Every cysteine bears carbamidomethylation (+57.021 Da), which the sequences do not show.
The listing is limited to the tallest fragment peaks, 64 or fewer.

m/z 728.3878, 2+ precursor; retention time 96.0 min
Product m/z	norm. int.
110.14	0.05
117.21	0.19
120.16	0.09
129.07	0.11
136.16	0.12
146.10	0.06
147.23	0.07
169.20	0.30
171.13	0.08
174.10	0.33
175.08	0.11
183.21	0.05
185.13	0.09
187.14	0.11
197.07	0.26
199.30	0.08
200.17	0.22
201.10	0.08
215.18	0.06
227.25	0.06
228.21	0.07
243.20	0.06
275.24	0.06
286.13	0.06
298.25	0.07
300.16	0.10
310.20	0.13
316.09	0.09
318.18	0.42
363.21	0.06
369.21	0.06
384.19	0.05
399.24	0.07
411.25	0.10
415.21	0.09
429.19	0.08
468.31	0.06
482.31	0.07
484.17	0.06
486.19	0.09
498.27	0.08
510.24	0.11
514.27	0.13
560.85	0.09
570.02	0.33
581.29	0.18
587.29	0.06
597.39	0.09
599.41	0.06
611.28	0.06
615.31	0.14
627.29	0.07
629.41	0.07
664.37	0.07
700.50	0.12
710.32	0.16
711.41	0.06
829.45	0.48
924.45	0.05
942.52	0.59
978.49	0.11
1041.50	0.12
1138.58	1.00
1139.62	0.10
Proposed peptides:
1. VW[Dioxidation]PVLTFAFTSR [90%]
Modified residues: dioxidation on W2
Formula: C70H102N16O18
Theoretical neutral mass: 1454.7558 Da
Bonds covered: 8 of 11
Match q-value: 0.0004
Neutral mass: 1454.761 Da
Fragment assignments: 1138.58: y10; 942.52: y8; 829.45: y7; 318.18: b2; 570.02: y10++; 581.29: y5; 710.32: y6-H2O or b6-H2O; 514.27: b4; 1041.50: y9; 510.24: y4; 175.08: y1; 300.16: b2-H2O; 1139.62: y10 iso1; 486.19: a4; 120.16: imm. F; 560.85: y10-H2O++; 415.21: b3; 627.29: b5; 599.41: a5; 363.21: y3; 924.45: y8-H2O

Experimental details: Sample organism: Salmonella phage SPN3US. Sample conditions: material: cells; medium: M9CA medium with glucose. Enzyme used for proteolysis: trypsin. The spectra were recorded on Orbitrap Fusion Lumos. Fragment masses are of low resolution, good to about 0.5 m/z.